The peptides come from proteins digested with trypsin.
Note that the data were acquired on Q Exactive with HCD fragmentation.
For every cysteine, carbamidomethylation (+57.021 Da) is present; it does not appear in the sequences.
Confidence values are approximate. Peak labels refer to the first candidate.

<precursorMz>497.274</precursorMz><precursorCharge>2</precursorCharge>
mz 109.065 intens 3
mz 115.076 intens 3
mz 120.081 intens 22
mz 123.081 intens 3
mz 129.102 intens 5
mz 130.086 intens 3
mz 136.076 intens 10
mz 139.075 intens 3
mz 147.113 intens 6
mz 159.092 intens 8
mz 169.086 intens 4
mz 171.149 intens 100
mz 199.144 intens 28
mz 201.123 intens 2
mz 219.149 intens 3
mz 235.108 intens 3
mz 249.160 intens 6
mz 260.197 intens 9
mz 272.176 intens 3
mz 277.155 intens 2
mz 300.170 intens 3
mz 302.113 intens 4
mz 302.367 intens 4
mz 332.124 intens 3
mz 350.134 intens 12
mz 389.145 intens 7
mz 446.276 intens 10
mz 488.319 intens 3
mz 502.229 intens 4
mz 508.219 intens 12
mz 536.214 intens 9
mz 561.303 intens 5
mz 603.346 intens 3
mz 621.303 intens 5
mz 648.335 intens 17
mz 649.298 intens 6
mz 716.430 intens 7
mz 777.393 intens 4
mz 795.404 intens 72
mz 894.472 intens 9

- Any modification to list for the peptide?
  The answer is no.

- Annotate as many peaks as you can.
  Imm-F (120.081); y1-H2O (129.102); y1-NH3 (130.086); y1 (147.113); Imm-W (159.092); a2 (171.149); b2 (199.144); internal FS (235.108); y2 (260.197); internal WL-CO (272.176); internal WL (300.170); internal DW (302.113); internal FSD-H2O (332.124); internal FSD (350.134); internal SDW (389.145); y3 (446.276); internal SDWL (502.229); internal FSDW (536.214); y4 (561.303); y5 (648.335); y6-H2O (777.393); y6 (795.404); y7 (894.472)

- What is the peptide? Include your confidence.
  1. VVFSDWLK - high